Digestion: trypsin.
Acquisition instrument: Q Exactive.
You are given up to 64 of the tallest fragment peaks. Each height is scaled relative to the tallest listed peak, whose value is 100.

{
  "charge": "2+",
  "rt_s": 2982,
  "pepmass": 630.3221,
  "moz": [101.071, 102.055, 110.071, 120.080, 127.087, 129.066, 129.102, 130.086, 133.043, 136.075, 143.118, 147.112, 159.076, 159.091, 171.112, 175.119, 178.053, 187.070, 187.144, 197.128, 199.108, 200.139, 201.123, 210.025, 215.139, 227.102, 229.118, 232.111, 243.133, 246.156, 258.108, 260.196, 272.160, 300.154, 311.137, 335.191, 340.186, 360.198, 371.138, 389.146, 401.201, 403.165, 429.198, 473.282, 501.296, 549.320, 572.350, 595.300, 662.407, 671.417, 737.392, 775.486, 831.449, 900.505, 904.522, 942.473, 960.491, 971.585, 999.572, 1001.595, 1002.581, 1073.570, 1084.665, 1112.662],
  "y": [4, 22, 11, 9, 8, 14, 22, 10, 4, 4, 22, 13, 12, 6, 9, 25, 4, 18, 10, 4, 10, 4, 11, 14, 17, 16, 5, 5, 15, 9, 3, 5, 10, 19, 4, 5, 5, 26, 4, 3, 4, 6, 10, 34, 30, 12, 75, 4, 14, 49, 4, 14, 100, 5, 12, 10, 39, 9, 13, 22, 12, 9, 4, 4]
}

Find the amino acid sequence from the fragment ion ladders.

The 2+ precursor at m/z 630.3221 corresponds to a neutral mass of 1258.630 Da.

Reading the y ions from the C-terminus, with water plus a proton (19.018) as the start:
y1 175.119: +156.101 = R
y2 246.156: +71.037 = A
y3 360.198: +114.042 = N
y4 473.282: +113.084 = L/I
y5 572.350: +99.068 = V
y6 671.417: +99.067 = V
y7 831.449: +160.032 = C(+57.02)
y8 960.491: +129.042 = E
y9 1073.570: +113.079 = L/I
End of the y ladder to MH+: 186.07 = possibly W, or A + D, or E + G (order not shown)

Series: b; read from: N-terminus; start: a proton (1.007):
b? 187.070: +186.063 = possibly W, or A + D, or E + G (order not shown)
b? 300.154: +113.084 = L/I
b? 429.198: +129.044 = E

Together the steps give {186.063}LEC[+57.0215]VVLNAR, with each open stretch written as its mass. Leu and Ile weigh the same, so both are written L.

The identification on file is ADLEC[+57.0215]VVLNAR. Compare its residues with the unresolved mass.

186.063 = AD (calculated 186.064)
Peptide mass: 1258.634 Da (calculated).

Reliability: confident, 99%
Fragment matches:
ion	m/z
immonium E	102.055
immonium C(cam)	133.043
a2	159.076
y1	175.119
b2	187.070
int(DL-CO)	201.123
int(LE-CO)	215.139
int(DL)	229.118
int(LE)	243.133
y2	246.156
a3	272.160
b3	300.154
y3	360.198
int(EC[+57.0215]V-H2O)	371.138
int(EC[+57.0215]V)	389.146
a4	401.201
int(LEC[+57.0215])	403.165
b4	429.198
y4	473.282
y5	572.350
y6	671.417
y7	831.449
y8-H2O	942.473
y8	960.491
y9	1073.570